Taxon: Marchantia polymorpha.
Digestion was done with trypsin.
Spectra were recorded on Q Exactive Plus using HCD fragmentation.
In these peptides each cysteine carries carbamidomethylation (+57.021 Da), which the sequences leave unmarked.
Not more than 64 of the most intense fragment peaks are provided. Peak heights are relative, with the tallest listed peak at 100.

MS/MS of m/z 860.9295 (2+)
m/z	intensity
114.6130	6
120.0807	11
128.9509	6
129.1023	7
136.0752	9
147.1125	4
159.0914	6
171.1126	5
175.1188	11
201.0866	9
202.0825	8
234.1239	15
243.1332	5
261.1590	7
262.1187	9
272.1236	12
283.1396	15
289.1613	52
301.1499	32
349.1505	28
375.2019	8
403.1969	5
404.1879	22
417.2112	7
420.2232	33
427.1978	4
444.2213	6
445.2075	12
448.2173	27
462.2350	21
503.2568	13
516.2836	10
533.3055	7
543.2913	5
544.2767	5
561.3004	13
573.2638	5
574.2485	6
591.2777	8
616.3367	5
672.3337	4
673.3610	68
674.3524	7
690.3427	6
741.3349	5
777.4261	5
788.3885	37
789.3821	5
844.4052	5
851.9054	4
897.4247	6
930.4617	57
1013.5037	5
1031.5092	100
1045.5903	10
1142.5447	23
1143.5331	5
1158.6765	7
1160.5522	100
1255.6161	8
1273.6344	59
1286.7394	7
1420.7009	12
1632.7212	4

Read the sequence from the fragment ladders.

The precursor has m/z 860.9295 and charge 2+, which gives a neutral mass of 1719.844 Da.

Beginning at water plus a proton (19.018), read the y ions from the C-terminus:
y1 175.1188: +156.1010 = R
y ion 289.1613: +114.0425 = maybe N, or G + G
y ion 404.1879: +115.0266 = D
y ion 503.2568: +99.0689 = V
y ion 616.3367: +113.0799 = L/I
y ion 673.3610: +57.0243 = G
y ion 788.3885: +115.0275 = D
y ion 930.4617: +142.0732 = maybe A + A
y ion 1031.5092: +101.0475 = T
y ion 1160.5522: +129.0430 = E
y ion 1273.6344: +113.0822 = L/I
y ion 1420.7009: +147.0665 = F
From the last y ion to the intact peptide (MH+): 300.15 = an unassigned stretch

b ions read from the N-terminal end; the starting point is a proton (1.007):
b ion 301.1499: +300.1426 = an unassigned stretch
b ion 448.2173: +147.0674 = F
b ion 561.3004: +113.0831 = L/I
b ion 690.3427: +129.0423 = E

Putting the steps together: (300.1426 Da)FLET(142.0732 Da)DGLVD(114.0425 Da)R. This is not a full sequence. L stands for leucine or isoleucine, which have the same mass.

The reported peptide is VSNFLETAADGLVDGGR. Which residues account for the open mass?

300.1426: VSN, 300.143 by calculation
142.0732: AA, 142.074 by calculation
114.0425: GG, 114.043 by calculation
The whole peptide comes to 1719.843 Da, against 1719.844 measured.

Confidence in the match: 99%
Explained peaks: Imm-F at 120.0807, GL internal at 171.1126, y(1) at 175.1188, SN internal at 202.0825, NF-CO internal at 234.1239, LE internal at 243.1332, FL internal at 261.1590, NF internal at 262.1187, VDG internal at 272.1236, b(3)-H2O at 283.1396, y(3) at 289.1613, b(3) at 301.1499, SNF internal at 349.1505, NFL internal at 375.2019, y(4) at 404.1879, a(4) at 420.2232, b(4) at 448.2173, SNFL internal at 462.2350, y(5) at 503.2568, a(5) at 533.3055, b(5)-H2O at 543.2913, b(5)-NH3 at 544.2767, b(5) at 561.3004, y(6) at 616.3367, b(6)-H2O at 672.3337, y(7) at 673.3610, b(6) at 690.3427, y(8) at 788.3885, y(10) at 930.4617, y(11)-H2O at 1013.5037, y(11) at 1031.5092, y(12)-H2O at 1142.5447, y(12)-NH3 at 1143.5331, y(12) at 1160.5522, y(13)-H2O at 1255.6161, y(13) at 1273.6344, y(14) at 1420.7009